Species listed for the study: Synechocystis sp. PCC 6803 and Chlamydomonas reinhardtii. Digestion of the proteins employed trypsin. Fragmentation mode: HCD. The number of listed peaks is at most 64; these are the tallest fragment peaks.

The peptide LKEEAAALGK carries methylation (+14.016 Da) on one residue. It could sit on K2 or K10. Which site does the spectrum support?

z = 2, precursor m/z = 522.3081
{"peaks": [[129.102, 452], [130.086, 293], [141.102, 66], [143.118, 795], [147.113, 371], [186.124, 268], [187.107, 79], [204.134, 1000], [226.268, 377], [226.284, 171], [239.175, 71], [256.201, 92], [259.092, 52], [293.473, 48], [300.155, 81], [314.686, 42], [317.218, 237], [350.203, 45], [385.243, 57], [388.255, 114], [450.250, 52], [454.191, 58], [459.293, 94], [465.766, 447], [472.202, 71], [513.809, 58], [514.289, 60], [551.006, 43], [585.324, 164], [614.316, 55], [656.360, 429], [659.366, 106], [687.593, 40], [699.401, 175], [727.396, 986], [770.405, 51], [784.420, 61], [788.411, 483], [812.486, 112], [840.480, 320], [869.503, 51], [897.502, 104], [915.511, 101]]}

The peptide is LK[Methyl]EEAAALGK, with the modification on K2. Compatible with y2 at 204.134, b7 at 727.396 and y8 at 788.411: K2. Not compatible: K10.

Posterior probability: 90%
Peaks accounted for: y1 = 147.113 | y2 = 204.134 | y3 = 317.218 | y4 = 388.255 | y5 = 459.293 | y7 = 659.366 | y8 = 788.411 | y9++ = 465.766 | b2 = 256.201 | b3 = 385.243 | b4 = 514.289 | b5 = 585.324 | b6 = 656.360 | b7 = 727.396 | b8 = 840.480 | b9 = 897.502 | y1-H2O = 129.102 | y1-NH3 = 130.086 | y2-H2O = 186.124 | y2-NH3 = 187.107 | y8-H2O = 770.405 | b2-NH3 = 239.175 | a7 = 699.401 | a8 = 812.486 | a9 = 869.503 | internal EE = 259.092